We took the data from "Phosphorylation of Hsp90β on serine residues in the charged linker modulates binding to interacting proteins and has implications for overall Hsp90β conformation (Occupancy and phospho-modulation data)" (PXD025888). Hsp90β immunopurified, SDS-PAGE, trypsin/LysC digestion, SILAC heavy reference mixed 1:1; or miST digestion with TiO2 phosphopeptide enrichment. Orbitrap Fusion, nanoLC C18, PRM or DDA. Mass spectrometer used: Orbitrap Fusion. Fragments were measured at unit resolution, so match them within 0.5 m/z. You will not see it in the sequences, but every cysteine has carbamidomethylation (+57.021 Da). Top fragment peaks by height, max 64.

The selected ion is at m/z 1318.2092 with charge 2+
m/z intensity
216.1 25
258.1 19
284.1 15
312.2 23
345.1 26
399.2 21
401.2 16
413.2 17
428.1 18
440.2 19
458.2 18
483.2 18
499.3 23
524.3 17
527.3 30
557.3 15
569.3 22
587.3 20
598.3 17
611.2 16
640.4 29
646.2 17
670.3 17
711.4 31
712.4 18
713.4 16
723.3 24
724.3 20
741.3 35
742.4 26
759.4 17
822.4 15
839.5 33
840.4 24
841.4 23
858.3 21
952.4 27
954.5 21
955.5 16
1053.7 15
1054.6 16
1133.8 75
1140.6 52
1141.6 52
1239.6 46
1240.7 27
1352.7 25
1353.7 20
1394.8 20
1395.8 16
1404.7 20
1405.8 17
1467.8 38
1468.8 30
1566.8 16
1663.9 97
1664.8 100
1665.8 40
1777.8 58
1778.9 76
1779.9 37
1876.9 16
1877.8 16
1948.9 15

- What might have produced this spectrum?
  EISQETAVNPVDIVSTLQALQMLK(+8.01)
Certainty: 0.99

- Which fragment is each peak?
  - 1664.8: y15 isotope
- 1663.9: y15
- 1778.9: b17-18
- 1777.8: y16
- 1140.6: y10
- 1239.6: y11
- 1467.8: y13
- 1779.9: b17-18 isotope
- 741.3: b7-18
- 839.5: y7
- 711.4: y6
- 1468.8: y13 isotope
- 527.3: y4
- 640.4: y5
- 952.4: y8
- 1240.7: y11 isotope
- 1352.7: y12
- 312.2: b3-18
- 569.3: b5-18
- 954.5: b9-18
- 399.2: y3
- 858.3: b8
- 587.3: b5
- 1353.7: y12 isotope
- 440.2: b4-18
- 712.4: y6 isotope
- 458.2: b4
- 759.4: b7
- 670.3: b6-18
- 1877.8: y17 isotope
- 1566.8: y14
- 955.5: b9-18 isotope
- 1876.9: y17
- 1053.7: y9
- 822.4: y7-17

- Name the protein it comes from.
  Histone acetyltransferase KAT7 (KAT7, O95251), residues 543 to 566.

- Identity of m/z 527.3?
  m/z: 527.3 | Ion: y4 | Description: the last 4 residues (QMLK), charge 1+

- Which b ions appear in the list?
  b4, b5, b7 and b8.

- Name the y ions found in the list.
  y3, y4, y5, y6, y7, y8, y9, y10, y11, y12, y13, y14, y15, y16 and y17.